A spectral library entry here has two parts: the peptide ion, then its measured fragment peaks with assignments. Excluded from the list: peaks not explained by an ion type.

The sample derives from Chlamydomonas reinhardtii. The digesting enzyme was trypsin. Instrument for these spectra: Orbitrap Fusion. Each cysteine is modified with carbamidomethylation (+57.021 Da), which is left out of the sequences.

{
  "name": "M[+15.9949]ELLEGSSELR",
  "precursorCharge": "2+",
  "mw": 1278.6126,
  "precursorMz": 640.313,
  "mz_values": [249.0895, 259.0754, 277.0854, 288.2018, 326.1707, 390.1692, 648.3298, 777.3700, 890.4586, 1003.5447, 1132.5647],
  "intensity_values": [0.29, 0.11, 0.60, 0.12, 0.13, 0.87, 0.75, 0.79, 1.00, 0.43, 0.10],
  "assignment": ["a2", "b2-H2O", "b2", "y2", "b3-CH4SO", "b3", "y6", "y7", "y8", "y9", "y10"]
}
Estimated confidence: 99%

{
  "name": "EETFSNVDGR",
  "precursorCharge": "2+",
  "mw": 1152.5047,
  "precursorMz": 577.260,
  "mz_values": [84.0447, 102.0552, 112.0868, 120.0808, 158.0920, 175.1186, 231.0971, 232.1400, 241.0818, 259.0920, 329.1551, 342.1289, 347.1668, 446.2310, 647.3078, 794.3783, 895.4259],
  "intensity_values": [0.21, 0.24, 0.10, 0.87, 0.25, 0.68, 0.30, 0.83, 0.13, 0.21, 0.07, 0.28, 0.27, 0.11, 1.00, 0.47, 0.49],
  "assignment": ["imm(E-H2O)", "a1", "imm(R-NH3)", "imm(F)", "y1-NH3", "y1", "a2", "y2", "b2-H2O", "b2", "y3-H2O", "b3-H2O", "y3", "y4", "y6", "y7", "y8"]
}
Estimated confidence: 99%

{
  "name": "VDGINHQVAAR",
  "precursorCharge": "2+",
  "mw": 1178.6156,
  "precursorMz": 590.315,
  "mz_values": [86.0973, 143.1190, 171.1140, 175.1205, 272.1248, 317.1936, 341.1954, 416.2655, 483.2663, 540.7823, 544.3240, 681.3814, 795.4224, 965.5323],
  "intensity_values": [0.84, 1.00, 0.31, 0.19, 0.31, 0.34, 0.20, 0.23, 0.71, 0.30, 0.34, 0.53, 0.78, 0.23],
  "assignment": ["imm(L/I)", "internal-GI-CO", "internal-GI", "y1", "b3", "y3", "y6++", "y4", "y9++", "y10++", "y5", "y6", "y7", "y9"]
}
Estimated confidence: 99%